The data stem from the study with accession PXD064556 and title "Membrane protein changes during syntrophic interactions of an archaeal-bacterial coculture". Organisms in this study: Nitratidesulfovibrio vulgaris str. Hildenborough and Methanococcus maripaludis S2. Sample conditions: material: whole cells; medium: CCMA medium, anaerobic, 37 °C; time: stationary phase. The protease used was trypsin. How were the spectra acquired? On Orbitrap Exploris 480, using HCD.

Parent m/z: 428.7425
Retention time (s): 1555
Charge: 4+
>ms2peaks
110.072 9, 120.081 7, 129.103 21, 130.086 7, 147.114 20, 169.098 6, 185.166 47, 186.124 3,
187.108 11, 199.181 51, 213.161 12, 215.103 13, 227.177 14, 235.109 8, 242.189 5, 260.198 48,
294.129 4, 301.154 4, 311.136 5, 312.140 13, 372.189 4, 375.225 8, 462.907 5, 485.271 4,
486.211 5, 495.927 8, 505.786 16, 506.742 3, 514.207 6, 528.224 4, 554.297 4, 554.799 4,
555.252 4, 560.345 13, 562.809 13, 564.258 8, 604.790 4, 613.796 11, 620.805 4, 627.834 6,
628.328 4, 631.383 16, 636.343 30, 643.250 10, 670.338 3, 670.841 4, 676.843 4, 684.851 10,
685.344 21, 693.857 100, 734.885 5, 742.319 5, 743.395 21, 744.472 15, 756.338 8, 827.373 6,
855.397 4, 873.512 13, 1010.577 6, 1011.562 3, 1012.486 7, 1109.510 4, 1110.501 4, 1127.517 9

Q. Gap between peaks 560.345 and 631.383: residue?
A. Peak-to-peak difference 71.038; matches alanine (A), residue mass 71.037.

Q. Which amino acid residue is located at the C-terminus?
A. Lysine, K.

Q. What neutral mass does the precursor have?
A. Multiplying (m/z − 1.00728) by 4 gives a neutral mass of 1710.941 Da.

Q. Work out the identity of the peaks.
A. 147.114 is y1 +K, 260.198 is y2 +L, 375.225 is y3 +D, 560.345 is y5 +GK, 631.383 is y6 +A, 744.472 is y7 +L, 873.512 is y8 +E, 1010.577 is y9 +H, 505.786 is y9++, 562.809 is y10++ +N, 636.343 is y11++ +F, 693.857 is y12++ +D, 462.907 is y12+++, 743.395 is y13++ +V, 495.927 is y13+++, 227.177 is b2 +IL, 129.103 is y1-H2O, 130.086 is y1-NH3, 242.189 is y2-H2O, 554.297 is y10-NH3++, 627.834 is y11-NH3++, 684.851 is y12-H2O++, 734.885 is y13-NH3++, 199.181 is a2, 185.166 is int. LV-CO, 186.124 is int. GK, 187.108 is int. VD-CO, 213.161 is int. LV, 215.103 is int. VD, 301.154 is int. GKD, 372.189 is int. AGKD, 514.207 is int. DFNH, 528.224 is int. FNHE, 110.072 is imm H, 120.081 is imm F, 554.799 is y10-NH3++ iso1

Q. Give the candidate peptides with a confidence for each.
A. ILVDFNHELAGKDLK
Estimated confidence: 0.99

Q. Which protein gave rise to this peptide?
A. peptidylprolyl isomerase (slyD, Q6LZQ2, Methanococcus maripaludis), residues 125 to 139.

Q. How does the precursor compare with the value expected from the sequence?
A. The m/z should be 428.7399 in theory, so the error is +6.1 ppm.

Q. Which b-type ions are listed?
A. b2.

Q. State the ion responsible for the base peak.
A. The ion at m/z 693.857 is y12++, corresponding to the last 12 residues (DFNHELAGKDLK), charge 2+.